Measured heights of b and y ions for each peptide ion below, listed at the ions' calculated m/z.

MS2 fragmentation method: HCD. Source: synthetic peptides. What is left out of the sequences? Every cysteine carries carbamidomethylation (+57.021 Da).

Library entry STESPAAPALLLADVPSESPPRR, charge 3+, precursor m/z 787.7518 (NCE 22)
175.1190 1 y1+
189.0870 16 b2+
318.1296 10 b3+
405.1616 20 b4+
512.7803 2 y9++
573.2515 2 b6+
644.2886 8 b7+
662.3544 3 y12++
718.8964 3 y13++
859.4834 48 y16++
895.0020 9 y17++
930.5205 10 y18++
979.0469 100 y19++
1022.5629 39 y20++
1024.5535 4 y9+
1087.0842 16 y21++

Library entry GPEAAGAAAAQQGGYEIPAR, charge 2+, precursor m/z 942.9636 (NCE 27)
155.0815 7 b2+
175.1190 9 y1+
284.1241 21 b3+
343.2088 100 y3+
355.1612 24 b4+
426.1983 24 b5+
456.2929 17 y4+
483.2198 15 b6+
554.2569 25 b7+
585.3355 6 y5+
625.2940 26 b8+
696.3311 14 b9+
748.3988 6 y6+
767.3682 16 b10+
862.4418 36 y8+
895.4268 7 b11+
990.5003 20 y9+
1118.5588 28 y10+
1189.5961 48 y11+
1260.6332 49 y12+
1331.6703 43 y13+
1402.7074 14 y14+
1459.7288 39 y15+
1530.7660 17 y16+
1542.7183 13 b17+
1601.8031 5 y17+

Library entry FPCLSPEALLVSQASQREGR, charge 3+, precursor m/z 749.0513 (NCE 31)
232.1404 7 y2+
245.1284 12 b2+
405.1591 21 b3+
518.2432 8 b4+
559.2891 2 y10++
605.2752 7 b5+
615.8311 2 y11++
645.3427 2 y5+
672.3731 2 y12++
707.8917 7 y13++
772.4130 3 y14++
820.9394 100 y15++
864.4554 99 y16++
902.4077 2 b8+
920.9974 54 y17++
1001.0128 64 y18++
1018.5024 4 y9+
1049.5391 4 y19++

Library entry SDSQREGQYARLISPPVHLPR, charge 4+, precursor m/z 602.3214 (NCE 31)
175.1190 9 y1+
203.0663 9 b2+
261.6610 83 y4++
272.1717 32 y2+
290.0983 1 b3+
311.1952 1 y5++
359.7216 7 y6++
380.6646 1 b7++
385.2558 51 y3+
408.2480 33 y7++
426.8656 1 b11+++
444.6939 2 b8++
451.7640 4 y8++
452.6139 1 y12+++
464.5602 2 b12+++
502.2549 2 b13+++
506.9683 1 y13+++
522.3147 100 y4+
531.2656 15 b14+++
563.6165 3 b15+++
564.8480 1 y10++
568.6616 2 y15+++
574.2579 1 b5+
595.9675 1 b16+++
611.6758 1 y16+++
621.3831 22 y5+
639.7947 4 b11++
663.7095 1 y17+++
674.6766 9 b18+++
696.3367 6 b12++
703.3005 1 b6+
706.3958 1 y18+++
712.3713 2 b19+++
718.4359 26 y6+
735.4064 7 y19+++
752.8788 8 b13++
796.3948 95 b14++
815.4886 3 y7+
844.9212 1 b15++
888.3806 2 b8+
893.4476 1 b16++
902.5207 1 y8+
942.9818 40 b17++

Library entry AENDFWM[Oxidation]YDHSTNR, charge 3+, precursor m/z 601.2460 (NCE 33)
175.1190 22 y1+
201.0870 100 b2+
289.1619 10 y2+
307.6539 15 y5++
315.1299 9 b3+
365.1674 8 y6++
390.2096 18 y3+
430.1569 13 b4+
446.6990 20 y7++
477.2416 53 y4+
520.2167 57 y8++
613.2564 81 y9++
614.3005 79 y5+
686.7906 45 y10++
729.3275 40 y6+
744.3041 22 y11++
801.3255 33 y12++
865.8468 3 y13++
892.3907 59 y7+
1039.4261 25 y8+
1225.5055 9 y9+

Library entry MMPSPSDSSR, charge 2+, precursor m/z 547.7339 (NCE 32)
175.1190 7 y1+
262.1510 3 y2+
263.0883 14 b2+
324.6510 9 y6++
349.1830 18 y3+
368.1670 4 y7++
416.6934 16 y8++
464.2100 4 y4+
482.2137 4 y9++
551.2420 14 y5+
648.2947 20 y6+
735.3268 11 y7+
832.3795 100 y8+
963.4200 2 y9+

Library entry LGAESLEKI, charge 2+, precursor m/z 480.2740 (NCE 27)
132.1019 6 y1+
171.1128 36 b2+
242.1499 13 b3+
260.1969 17 y2+
389.2395 9 y3+
395.2213 2 y7++
414.7267 2 b8++
423.7320 2 y8++
458.2245 3 b5+
502.3235 7 y4+
571.3086 3 b6+
589.3555 29 y5+
700.3512 6 b7+
718.3981 22 y6+
789.4352 36 y7+
828.4462 10 b8+
846.4567 100 y8+

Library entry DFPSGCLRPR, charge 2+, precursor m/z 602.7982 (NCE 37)
175.1190 12 y1+
263.1026 4 b2+
272.1717 15 y2+
351.1974 1 y5++
379.7081 4 y6++
423.2242 5 y7++
428.2728 1 y3+
471.7505 93 y8++
541.3569 2 y4+
545.2847 100 y9++
701.3875 2 y5+
758.4090 5 y6+
845.4410 11 y7+
933.4247 5 b8+
942.4938 14 y8+

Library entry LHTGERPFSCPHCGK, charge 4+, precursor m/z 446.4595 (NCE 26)
147.1128 2 y1+
204.1343 3 y2+
251.1503 52 b2+
299.6419 11 y5++
347.6852 2 b6++
352.1979 4 b3+
363.8250 2 y9+++
364.1649 13 y3+
415.8587 2 y10+++
423.1733 2 y7++
469.7458 2 b8++
477.8801 12 y12+++
501.2238 8 y4+
511.5626 100 y13+++
513.2618 2 b9++
545.2339 8 y9++
546.2418 9 b14+++
557.2489 31 y14+++
593.2771 2 b10++
598.2766 22 y5+
623.2844 1 y10++
687.8057 4 y11++
716.3165 13 y12++
758.3073 2 y6+
766.8403 5 y13++
835.3698 1 y14++
845.3393 2 y7+

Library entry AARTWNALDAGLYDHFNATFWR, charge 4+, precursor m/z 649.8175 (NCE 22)
175.1190 2 y1+
299.1826 2 b3+
350.6799 6 b6++
361.1983 1 y2+
386.1985 26 b7++
442.7405 16 b8++
500.2540 21 b9++
508.2667 2 y3+
533.2564 3 y13+++
535.7725 8 b10++
564.2833 5 b11++
571.5987 2 y14+++
586.3096 3 b5+
597.2780 4 y9++
609.2934 8 y15+++
620.8253 2 b12++
678.8096 19 y10++
680.3515 2 y5+
700.3525 8 b6+
735.3517 9 y11++
763.8624 50 y12++
771.3896 36 b7+
799.3810 31 y13++
856.8944 100 y14++
884.4737 6 b8+
913.4365 17 y15++
948.9550 4 y16++
999.5007 3 b9+